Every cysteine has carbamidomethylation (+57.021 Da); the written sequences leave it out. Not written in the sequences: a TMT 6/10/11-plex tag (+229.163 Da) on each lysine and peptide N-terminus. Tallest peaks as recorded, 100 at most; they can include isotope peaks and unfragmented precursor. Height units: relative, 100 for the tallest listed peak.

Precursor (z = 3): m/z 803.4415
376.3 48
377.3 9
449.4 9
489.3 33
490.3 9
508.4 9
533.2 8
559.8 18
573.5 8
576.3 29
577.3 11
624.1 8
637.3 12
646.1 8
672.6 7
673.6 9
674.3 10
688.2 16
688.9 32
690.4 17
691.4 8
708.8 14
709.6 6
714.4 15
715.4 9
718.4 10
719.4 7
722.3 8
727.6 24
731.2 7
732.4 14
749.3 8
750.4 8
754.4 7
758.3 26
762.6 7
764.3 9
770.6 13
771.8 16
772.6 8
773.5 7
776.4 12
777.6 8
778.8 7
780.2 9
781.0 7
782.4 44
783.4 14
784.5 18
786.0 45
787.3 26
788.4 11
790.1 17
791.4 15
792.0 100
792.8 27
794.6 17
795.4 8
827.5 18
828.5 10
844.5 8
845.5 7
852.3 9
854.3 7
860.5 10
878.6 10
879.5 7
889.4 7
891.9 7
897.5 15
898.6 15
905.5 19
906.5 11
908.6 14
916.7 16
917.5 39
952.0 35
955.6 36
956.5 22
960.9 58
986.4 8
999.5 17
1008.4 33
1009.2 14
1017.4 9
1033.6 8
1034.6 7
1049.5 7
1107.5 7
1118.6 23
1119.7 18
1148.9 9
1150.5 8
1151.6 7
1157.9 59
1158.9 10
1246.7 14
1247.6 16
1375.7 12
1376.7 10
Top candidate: LELEIQYQEQTNNSLK
Match probability: 99%
PTMs: only the fixed ones | Theoretical neutral mass: 2407.3000 Da | Cleavages seen: 11 of 15 | Protein: SKA complex subunit 1 (SKA1, Q96BD8) | Protein positions: 56-71 | Observed mass: 2407.303 Da | Stretches of unproven order: L1-E4, T11-N12
Ion assignments:
- 376.3: y1
- 377.3: y1 13C
- 489.3: y2
- 490.3: y2 13C
- 576.3: y3
- 577.3: y3 13C
- 690.4: y4
- 691.4: y4 13C
- 714.4: b4
- 727.6: y10++
- 782.4: y11-H2O++
- 791.4: y11++
- 827.5: b5
- 828.5: b5 13C
- 905.5: y6
- 906.5: y6 13C
- 955.6: b6
- 956.5: b6 13C
- 960.9: b14++
- 1118.6: b7
- 1119.7: b7 13C
- 1246.7: b8
- 1375.7: b9
- 1376.7: b9 13C

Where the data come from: Sample organism: Homo sapiens. The sample: run type: fraction series; strain: Jurkat; material: cells; health: T-cell acute lymphoblastic leukemia cell line; time: 4 hours; tmt channels: vehicle (DMSO) x3, ALV1 1 µM, ALV2 1 µM; fraction: 4. Protease used: trypsin. Fragmentation: CID; instrument: Orbitrap Fusion Lumos. Expect fragment mass errors of up to 0.5 m/z.